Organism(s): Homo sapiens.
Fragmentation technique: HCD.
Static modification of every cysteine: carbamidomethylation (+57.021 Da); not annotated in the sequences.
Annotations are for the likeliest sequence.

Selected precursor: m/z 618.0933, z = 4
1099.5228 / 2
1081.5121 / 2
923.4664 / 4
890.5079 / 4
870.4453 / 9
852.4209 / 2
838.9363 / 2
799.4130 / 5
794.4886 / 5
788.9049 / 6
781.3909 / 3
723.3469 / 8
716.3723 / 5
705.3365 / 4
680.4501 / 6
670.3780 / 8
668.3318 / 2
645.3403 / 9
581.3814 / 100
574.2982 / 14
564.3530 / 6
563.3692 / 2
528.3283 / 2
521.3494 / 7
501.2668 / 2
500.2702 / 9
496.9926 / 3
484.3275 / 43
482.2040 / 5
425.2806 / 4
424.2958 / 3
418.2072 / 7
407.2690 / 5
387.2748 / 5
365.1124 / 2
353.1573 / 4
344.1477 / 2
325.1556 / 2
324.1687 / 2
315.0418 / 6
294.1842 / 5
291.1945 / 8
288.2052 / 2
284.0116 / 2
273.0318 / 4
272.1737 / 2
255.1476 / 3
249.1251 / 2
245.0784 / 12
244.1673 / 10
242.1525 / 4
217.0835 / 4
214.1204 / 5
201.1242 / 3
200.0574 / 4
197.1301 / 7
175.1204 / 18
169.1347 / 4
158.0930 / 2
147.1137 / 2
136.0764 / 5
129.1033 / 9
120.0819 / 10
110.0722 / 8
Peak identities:
ion	m/z
y1	175.1204
y2	288.2052
y3	387.2748
y4	484.3275
y5	581.3814
y5++	291.1945
y6	680.4501
y7	794.4886
b4	353.1573
b5	482.2040
b7	723.3469
b10	1099.5228
b12++	668.3318
b14++	788.9049
y1-NH3	158.0930
y5-NH3	564.3530
b7-H2O	705.3365
b10-H2O	1081.5121
internal-VP-CO	169.1347
internal-VP	197.1301
internal-VN	214.1204
internal-QL	242.1525
internal-VPP	294.1842
internal-PPVI	407.2690
imm(H)	110.0722
imm(F)	120.0819
Best match: ASGHEQLFQTHVLQVNVPPVIR [99%]
Modified residues: none
Monoisotopic mass: 2468.3288 Da
Precursor mass error: +6.2 ppm
Bond coverage: 13 of 21
Source protein: Follistatin-related protein 4 (FSTL4, Q6MZW2)
Position in protein: 323-344
Organism: Homo sapiens
Observed mass: 2468.344 Da
Stretches of unproven order: A1-H4, Q6-L7, F8-T10, H11-V12, L13-Q14